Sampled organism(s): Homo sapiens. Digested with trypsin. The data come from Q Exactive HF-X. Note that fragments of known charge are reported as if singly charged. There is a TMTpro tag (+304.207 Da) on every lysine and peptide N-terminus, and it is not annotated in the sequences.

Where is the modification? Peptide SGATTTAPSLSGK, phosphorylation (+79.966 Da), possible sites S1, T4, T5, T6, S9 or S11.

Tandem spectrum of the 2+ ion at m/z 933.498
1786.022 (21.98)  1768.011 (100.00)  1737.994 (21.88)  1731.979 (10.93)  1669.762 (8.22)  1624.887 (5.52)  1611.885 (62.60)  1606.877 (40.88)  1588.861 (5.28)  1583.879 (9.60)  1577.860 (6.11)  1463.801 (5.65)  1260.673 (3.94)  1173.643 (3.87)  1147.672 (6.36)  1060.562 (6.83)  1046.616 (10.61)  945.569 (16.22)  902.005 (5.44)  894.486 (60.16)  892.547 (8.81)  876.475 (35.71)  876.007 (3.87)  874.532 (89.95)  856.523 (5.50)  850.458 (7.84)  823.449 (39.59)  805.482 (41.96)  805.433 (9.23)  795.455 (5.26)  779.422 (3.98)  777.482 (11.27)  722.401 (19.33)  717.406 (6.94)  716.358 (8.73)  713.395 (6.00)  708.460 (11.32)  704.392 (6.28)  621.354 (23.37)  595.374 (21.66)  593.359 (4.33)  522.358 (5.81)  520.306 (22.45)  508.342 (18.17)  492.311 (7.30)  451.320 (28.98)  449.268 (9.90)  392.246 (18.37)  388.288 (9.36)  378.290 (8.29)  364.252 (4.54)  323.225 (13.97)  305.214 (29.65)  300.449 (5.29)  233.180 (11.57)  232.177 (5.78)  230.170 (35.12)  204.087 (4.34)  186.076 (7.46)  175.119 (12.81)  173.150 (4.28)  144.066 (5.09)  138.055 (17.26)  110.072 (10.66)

The modification resides on S9; written in full, SGATTTAPS[Phospho]LSGK. Compatible with y3 at 595.374 and y4 at 708.460: S9. Not compatible: S11. Agreement with b6 at 823.449 and b7 at 894.486 is found for S9 but not for T6. Judged by b5 at 722.401, b6 at 823.449 and b7 at 894.486, the fit is to S9 and not to T5.

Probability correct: 0.99
Explained peaks: whole tag at 305.21 | a1 at 364.25 | b1 at 392.25 | b2 at 449.27 | y1 at 451.32 | a3 at 492.31 | y2 at 508.34 | b3 at 520.31 | a4 at 593.36 | y3 at 595.37 | b4 at 621.35 | b5-18 at 704.39 | y4 at 708.46 | b5 at 722.40 | y5-98 at 777.48 | a6 at 795.46 | b6-18 at 805.43 | b6 at 823.45 | y6-98 at 874.53 | b7-18 at 876.48 | b7 at 894.49 | y7-98 at 945.57 | y8-98 at 1046.62 | b9-98 at 1060.56 | y9-98 at 1147.67 | b10-98 at 1173.64 | b11-98 at 1260.67